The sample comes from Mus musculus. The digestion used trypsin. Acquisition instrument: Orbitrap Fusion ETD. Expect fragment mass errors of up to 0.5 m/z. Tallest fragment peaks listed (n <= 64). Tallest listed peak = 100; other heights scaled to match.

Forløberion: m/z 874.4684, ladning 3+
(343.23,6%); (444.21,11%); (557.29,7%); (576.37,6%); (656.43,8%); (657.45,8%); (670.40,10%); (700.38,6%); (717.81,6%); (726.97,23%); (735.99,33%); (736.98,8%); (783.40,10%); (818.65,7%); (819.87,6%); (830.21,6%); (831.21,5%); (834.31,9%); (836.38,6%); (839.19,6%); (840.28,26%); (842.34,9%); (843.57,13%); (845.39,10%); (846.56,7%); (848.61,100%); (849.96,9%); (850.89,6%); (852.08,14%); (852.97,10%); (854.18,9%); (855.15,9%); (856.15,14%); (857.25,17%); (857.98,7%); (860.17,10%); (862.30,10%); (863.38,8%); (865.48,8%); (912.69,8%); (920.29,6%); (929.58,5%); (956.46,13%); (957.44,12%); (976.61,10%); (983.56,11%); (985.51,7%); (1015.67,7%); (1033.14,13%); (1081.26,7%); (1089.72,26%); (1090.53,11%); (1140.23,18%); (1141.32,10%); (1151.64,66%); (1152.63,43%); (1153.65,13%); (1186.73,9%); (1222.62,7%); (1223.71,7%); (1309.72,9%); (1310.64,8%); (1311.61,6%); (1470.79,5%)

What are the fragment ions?
343.23 [y3]; 444.21 [y4]; 557.29 [y5]; 670.40 [y6]; 783.40 [y7]; 983.56 [y9]; 1151.64 [y11]; 576.37 [y11^2+]; 1222.62 [y12]; 1309.72 [y13]; 818.65 [y17^2+]; 700.38 [b7]; 842.34 [b9]; 929.58 [b10]; 1470.79 [b17]; 735.99 [b17^2+]; 976.61 [b22^2+]; 1033.14 [b23^2+]; 1089.72 [b24^2+]; 1140.23 [b25^2+]; 726.97 [b17-H2O^2+ or b24^3+]; 1152.63 [y11 isotope]; 1223.71 [y12 isotope]; 1310.64 [y13 isotope]

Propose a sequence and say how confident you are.
ADKADKAAASGPASASAPAAEILLTPAR
Certainty: 99%
Close rivals: none found

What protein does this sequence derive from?
Integral membrane protein 2C (Itm2c, Q91VK4), residues 15 to 42.

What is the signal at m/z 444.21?
The ion at m/z 444.21 is y4, corresponding to the last 4 residues (TPAR), charge 1+.

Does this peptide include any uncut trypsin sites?
2 in total, after K3 and K6.